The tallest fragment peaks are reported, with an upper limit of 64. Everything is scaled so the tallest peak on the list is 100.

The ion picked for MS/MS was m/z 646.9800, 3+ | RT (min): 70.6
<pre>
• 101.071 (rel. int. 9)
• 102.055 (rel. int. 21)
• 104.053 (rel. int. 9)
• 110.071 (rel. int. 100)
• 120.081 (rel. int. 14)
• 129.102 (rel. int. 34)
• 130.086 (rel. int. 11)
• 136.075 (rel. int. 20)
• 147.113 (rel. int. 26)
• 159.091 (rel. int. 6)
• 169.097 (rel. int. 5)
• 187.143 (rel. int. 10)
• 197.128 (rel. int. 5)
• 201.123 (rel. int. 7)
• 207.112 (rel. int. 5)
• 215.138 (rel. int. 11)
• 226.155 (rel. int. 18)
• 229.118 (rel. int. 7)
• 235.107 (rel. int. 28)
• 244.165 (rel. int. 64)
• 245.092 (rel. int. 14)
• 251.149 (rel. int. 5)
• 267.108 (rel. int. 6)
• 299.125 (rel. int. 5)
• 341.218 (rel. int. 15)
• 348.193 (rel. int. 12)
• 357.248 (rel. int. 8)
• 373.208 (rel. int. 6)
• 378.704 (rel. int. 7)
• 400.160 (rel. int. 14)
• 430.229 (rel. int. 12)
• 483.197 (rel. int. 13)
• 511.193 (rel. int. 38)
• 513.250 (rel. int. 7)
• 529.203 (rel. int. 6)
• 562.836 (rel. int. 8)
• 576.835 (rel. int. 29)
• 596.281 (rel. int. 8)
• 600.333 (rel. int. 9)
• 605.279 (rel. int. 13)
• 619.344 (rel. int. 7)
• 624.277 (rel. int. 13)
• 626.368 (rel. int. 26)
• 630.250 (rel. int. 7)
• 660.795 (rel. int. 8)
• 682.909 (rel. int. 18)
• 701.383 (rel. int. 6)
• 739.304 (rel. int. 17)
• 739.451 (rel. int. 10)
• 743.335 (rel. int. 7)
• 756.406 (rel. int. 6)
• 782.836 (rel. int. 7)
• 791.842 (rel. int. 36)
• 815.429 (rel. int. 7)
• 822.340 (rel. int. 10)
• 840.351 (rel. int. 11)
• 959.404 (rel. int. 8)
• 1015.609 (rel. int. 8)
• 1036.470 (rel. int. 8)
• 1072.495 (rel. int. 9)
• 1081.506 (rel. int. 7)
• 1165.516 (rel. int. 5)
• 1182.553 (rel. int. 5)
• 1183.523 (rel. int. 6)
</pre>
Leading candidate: FN[Ammonia-loss]EHLDTLTEHFDIPK
Confidence in the match: 70%
Observed mass: 1937.918 Da
Marked peaks: y1 147.113, y2 244.165, y3 357.248, y5 619.344, y6 756.406, y6^2 378.704, b2 245.092, b4 511.193, b5 624.277, b6 739.304, b7 840.351, b10 1183.523, b11^2 660.795, b13^2 791.842, y1-H2O 129.102, y1-NH3 130.086, y2-H2O 226.155, b7-H2O 822.340, b9-H2O 1036.470, b10-H2O 1165.516, b13-H2O^2 782.836, a4 483.197, a5 596.281, int. TL-CO 187.143, int. TL-H2O 197.128, int. LD-CO 201.123, int. TL 215.138, int. LD 229.118, int. HL 251.149, int. EH 267.108, int. HFD 400.160, int. EHFD 529.203, imm(E) 102.055, imm(H) 110.071, imm(F) 120.081

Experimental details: Material from Drosophila melanogaster was analysed. Proteins were subjected to digestion with trypsin. Instrument and fragmentation method: Q Exactive, HCD.